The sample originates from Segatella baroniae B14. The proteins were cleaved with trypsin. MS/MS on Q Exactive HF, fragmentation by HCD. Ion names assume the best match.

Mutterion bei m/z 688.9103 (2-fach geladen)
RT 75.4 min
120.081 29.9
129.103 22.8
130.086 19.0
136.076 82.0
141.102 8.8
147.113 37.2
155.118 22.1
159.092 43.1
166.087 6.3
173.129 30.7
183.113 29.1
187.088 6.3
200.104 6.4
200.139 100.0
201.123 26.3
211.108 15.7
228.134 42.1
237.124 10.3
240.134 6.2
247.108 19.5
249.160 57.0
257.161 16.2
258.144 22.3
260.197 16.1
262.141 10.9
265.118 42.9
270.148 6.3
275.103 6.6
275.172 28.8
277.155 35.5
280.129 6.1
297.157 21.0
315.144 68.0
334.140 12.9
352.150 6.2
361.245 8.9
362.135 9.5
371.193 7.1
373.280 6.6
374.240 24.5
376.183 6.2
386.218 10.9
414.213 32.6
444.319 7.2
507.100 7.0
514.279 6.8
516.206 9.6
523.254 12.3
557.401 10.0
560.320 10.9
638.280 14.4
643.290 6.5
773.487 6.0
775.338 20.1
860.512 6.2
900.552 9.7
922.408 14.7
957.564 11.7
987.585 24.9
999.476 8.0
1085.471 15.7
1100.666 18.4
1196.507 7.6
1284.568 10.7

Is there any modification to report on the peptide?
No reportable modification.

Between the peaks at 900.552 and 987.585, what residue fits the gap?
Peak-to-peak difference 87.033; matches serine (S), residue mass 87.032.

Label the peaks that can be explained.
147.113 = y1, 260.197 = y2, 361.245 = y3, 900.552 = y8, 987.585 = y9, 1100.666 = y10, 277.155 = b2, 129.103 = y1-H2O, 130.086 = y1-NH3, 249.160 = a2, 136.076 = imm(Y)

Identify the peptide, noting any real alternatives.
IYLSAQNLLTIK
Posterior probability: 0.99
Likely interfering peptide: NLSLSTYAQYFHDFNDK/3 at m/z 688.32, with 228.134 = b2, 262.141 = y2, 376.183 = y3, 523.254 = y4, 638.280 = y5, 775.338 = y6, 922.408 = y7, 1085.471 = y8, 1284.568 = y10